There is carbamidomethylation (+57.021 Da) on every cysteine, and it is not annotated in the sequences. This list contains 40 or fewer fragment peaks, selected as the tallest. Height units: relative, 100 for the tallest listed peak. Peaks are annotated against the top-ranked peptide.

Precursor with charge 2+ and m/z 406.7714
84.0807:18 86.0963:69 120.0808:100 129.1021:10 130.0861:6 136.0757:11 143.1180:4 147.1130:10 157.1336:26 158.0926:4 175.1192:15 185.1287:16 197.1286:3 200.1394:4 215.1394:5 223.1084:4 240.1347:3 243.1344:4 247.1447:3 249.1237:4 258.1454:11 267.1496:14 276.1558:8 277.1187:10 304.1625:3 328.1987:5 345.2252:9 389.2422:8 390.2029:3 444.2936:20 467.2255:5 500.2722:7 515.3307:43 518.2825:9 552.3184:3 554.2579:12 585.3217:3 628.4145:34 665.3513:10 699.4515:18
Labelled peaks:
175.1192: y1 +R
345.2252: y3 +GI
444.2936: y4 +V
515.3307: y5 +A
628.4145: y6 +I
699.4515: y7 +A
185.1287: b2 +LA
158.0926: y1-NH3
328.1987: y3-NH3
157.1336: a2
86.0963: Imm-L/I
Candidate: LAIAVGIR - 99%
Modifications: none
Molecular formula: C37H69N11O9
Monoisotopic mass: 811.5280 Da
Share of listed intensity explained: 46%
Backbone bonds with an ion: 6 of 7
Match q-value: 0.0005
Residues whose order the peaks leave open: G6-I7

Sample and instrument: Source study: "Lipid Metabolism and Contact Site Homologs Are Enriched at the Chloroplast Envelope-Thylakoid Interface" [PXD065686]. The sample originates from Lathyrus oleraceus. Sample conditions: material: chloroplast membrane fraction; extract: sucrose gradient membrane fraction, in-gel tryptic digest. Protein digestion was performed with trypsin. Instrument of acquisition: Orbitrap Eclipse.